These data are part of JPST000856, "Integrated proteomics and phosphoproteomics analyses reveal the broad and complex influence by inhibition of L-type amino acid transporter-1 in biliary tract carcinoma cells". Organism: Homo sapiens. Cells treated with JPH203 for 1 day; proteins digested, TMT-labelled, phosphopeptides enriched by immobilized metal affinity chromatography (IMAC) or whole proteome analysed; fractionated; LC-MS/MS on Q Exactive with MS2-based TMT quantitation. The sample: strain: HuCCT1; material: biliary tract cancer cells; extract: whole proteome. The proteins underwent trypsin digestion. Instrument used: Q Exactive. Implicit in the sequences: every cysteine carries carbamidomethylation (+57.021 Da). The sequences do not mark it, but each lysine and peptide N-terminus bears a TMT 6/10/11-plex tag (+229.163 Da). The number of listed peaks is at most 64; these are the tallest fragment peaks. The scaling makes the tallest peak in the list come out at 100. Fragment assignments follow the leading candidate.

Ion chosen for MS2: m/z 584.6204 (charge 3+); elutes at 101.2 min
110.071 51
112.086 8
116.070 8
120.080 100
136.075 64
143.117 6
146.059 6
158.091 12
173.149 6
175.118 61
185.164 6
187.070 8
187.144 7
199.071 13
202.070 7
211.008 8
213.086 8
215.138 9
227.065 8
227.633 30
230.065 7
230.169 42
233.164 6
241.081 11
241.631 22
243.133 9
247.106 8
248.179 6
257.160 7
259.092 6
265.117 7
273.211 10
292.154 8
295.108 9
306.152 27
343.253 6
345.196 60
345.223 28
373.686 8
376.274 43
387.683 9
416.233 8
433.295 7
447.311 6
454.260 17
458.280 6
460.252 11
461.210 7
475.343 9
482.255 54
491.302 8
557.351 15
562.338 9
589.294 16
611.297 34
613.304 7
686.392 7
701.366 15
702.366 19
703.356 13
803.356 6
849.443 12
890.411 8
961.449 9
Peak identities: 175.118: y1 +R | 345.223: y3 +AV | 460.252: y4 +D | 589.294: y5 +E | 849.443: y7 +FL | 345.196: b1 +D | 482.255: b2 +H | 241.631: b2²⁺ | 611.297: b3 +Q(deam) | 306.152: b3²⁺ | 387.683: b4²⁺ +Y | 158.091: y1-NH3 | 257.160: y2-NH3 | 454.260: a2 | 187.070: int. DA | 215.138: int. LE-CO | 243.133: int. LE | 110.071: H immonium | 112.086: R-NH3 immonium | 120.080: F immonium | 136.075: Y immonium | 230.169: intact tag
Candidate: DHQ(deam)YQ(deam)FLEDAVR (high, 90%); DHQ(deam)YQFLEDAVR at M+1 (very low, 5%)
The 1 Da shift has two readings: isotope or deamidation.
PTMs: deamidation on Q3 and deamidation on Q5 | Elemental formula: C75[13C]4H115N18[15N]O26 | Calculated monoisotopic mass: 1750.8365 Da | Precursor mass error: +1.6 ppm | Protein match: Transcription intermediary factor 1-beta (TRIM28, Q13263) | Precursor neutral mass: 1750.839 Da | Order taken from the database: F6-L7, A10-V11